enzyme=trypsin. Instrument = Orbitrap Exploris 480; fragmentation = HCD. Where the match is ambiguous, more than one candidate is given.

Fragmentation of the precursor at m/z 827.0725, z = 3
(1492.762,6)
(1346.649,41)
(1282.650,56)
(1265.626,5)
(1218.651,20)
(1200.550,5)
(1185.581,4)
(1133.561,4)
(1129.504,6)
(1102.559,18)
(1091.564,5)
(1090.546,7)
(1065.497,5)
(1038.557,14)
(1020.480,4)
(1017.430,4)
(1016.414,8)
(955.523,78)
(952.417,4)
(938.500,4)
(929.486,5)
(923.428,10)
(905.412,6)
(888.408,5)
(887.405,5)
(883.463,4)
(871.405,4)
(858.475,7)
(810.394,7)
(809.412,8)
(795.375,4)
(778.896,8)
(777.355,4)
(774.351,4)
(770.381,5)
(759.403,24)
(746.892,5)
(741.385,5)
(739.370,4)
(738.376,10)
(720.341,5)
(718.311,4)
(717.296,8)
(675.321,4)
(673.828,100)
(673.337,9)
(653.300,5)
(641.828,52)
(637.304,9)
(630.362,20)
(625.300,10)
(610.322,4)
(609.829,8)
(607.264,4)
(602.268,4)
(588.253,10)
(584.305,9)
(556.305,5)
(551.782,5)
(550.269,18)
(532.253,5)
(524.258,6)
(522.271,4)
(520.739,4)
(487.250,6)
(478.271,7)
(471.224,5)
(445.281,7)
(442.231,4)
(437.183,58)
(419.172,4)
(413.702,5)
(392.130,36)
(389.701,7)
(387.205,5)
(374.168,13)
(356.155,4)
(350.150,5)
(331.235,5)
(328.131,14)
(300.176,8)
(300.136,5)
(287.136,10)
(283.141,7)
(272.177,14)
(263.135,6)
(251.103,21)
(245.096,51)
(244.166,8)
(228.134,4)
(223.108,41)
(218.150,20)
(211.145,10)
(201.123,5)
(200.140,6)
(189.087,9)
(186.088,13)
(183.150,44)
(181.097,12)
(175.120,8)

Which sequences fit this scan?
SYWLSTGQPIPM[+15.9949]M[+15.9949]PVEGQNIAK (high, 99%)

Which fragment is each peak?
218.150 -> y2+, 331.235 -> y3+, 445.281 -> y4+, 630.362 -> y6+, 759.403 -> y7+, 858.475 -> y8+, 955.523 -> y9+, 1102.559 -> y10+, 551.782 -> y10++, 625.300 -> y11++, 1346.649 -> y12+, 673.828 -> y12++, 778.896 -> y14++, 251.103 -> b2+, 437.183 -> b3+, 550.269 -> b4+, 637.304 -> b5+, 795.375 -> b7+, 923.428 -> b8+, 1020.480 -> b9+, 1133.561 -> b10+, 200.140 -> y2-H2O+, 201.123 -> y2-NH3+, 556.305 -> y5-NH3+, 741.385 -> y7-H2O+, 938.500 -> y9-NH3+, 1038.557 -> y10-CH4SO+, 1282.650 -> y12-CH4SO+, 641.828 -> y12-CH4SO++, 746.892 -> y14-CH4SO++, 770.381 -> y14-NH3++, 419.172 -> b3-H2O+, 532.253 -> b4-H2O+, 720.341 -> b6-H2O+, 777.355 -> b7-H2O+, 905.412 -> b8-H2O+, 223.108 -> a2+, 522.271 -> a4+, 183.150 -> internal PI-CO, 186.088 -> internal GQ, 189.087 -> internal ST, 211.145 -> internal PI, 228.134 -> internal NI, 245.096 -> internal PM[+15.9949], 283.141 -> internal GQP, 287.136 -> internal TGQ, 350.150 -> internal YW, 374.168 -> internal STGQ, 387.205 -> internal WLS, 392.130 -> internal PM[+15.9949]M[+15.9949], 588.253 -> internal PM[+15.9949]M[+15.9949]PV, 602.268 -> internal PIPM[+15.9949]M[+15.9949], 717.296 -> internal PM[+15.9949]M[+15.9949]PVE

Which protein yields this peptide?
Collagen IV NC1 domain-containing protein (692625, A0A8R2M9X2), residues 1664 to 1685.

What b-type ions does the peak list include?
b2, b3, b4, b5, b7, b8, b9 and b10.

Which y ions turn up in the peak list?
y2, y3, y4, y6, y7, y8, y9, y10, y11, y12 and y14.

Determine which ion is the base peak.
m/z 673.828: y12++, the last 12 residues (PMMPVEGQNIAK), charge 2+.